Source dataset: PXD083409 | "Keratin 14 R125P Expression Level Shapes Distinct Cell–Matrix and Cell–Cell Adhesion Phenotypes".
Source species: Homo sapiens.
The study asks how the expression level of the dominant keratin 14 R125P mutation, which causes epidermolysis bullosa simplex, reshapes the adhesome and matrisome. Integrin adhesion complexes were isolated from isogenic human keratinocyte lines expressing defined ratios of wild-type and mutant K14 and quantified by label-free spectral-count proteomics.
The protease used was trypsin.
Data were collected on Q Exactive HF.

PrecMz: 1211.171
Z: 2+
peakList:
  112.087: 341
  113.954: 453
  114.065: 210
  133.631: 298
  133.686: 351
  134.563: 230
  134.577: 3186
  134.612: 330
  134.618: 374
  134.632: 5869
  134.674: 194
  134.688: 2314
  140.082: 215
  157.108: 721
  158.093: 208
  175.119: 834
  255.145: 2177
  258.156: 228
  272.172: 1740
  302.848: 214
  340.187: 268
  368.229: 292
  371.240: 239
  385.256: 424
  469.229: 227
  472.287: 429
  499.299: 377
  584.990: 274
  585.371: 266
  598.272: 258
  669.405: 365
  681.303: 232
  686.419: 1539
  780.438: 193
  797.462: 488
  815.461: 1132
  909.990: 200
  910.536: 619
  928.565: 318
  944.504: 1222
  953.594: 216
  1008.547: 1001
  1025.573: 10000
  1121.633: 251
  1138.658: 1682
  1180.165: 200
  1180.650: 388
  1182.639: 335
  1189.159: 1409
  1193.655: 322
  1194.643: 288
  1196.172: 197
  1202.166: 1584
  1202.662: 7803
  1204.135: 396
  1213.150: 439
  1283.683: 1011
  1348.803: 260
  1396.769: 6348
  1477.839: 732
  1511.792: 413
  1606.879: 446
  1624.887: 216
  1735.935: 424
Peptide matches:
1. RTLQGLQLDLPLEEETLSLPR (0.99)
Intensity explained: 70% | Bonds covered: 17 of 20 | Protein match: Laminin subunit beta-3 (LAMB3, Q13751) | Position in protein: 660-680 | Precursor neutral mass: 2420.327 Da
Peak identities: 112.087 = imm(R-NH3), 157.108 = y1-H2O, 158.093 = y1-NH3, 175.119 = y1, 255.145 = y2-NH3, 258.156 = b2, 272.172 = y2, 340.187 = internal PLE, 368.229 = y3-NH3, 371.240 = b3, 385.256 = y3, 469.229 = internal PLEE, 472.287 = y4, 499.299 = b4, 585.371 = y5, 598.272 = internal PLEEE, 669.405 = b6, 686.419 = y6, 780.438 = b7-NH3, 797.462 = b7, 815.461 = y7, 909.990 = b16-H2O 2+, 944.504 = y8, 1008.547 = b9-NH3, 1025.573 = b9, 1121.633 = b10-NH3, 1138.658 = b10, 1202.166 = precursor-H2O 2+, 1202.662 = precursor-NH3 2+, 1283.683 = y11, 1348.803 = b12, 1396.769 = y12, 1477.839 = b13, 1511.792 = y13, 1606.879 = b14, 1624.887 = y14, 1735.935 = b15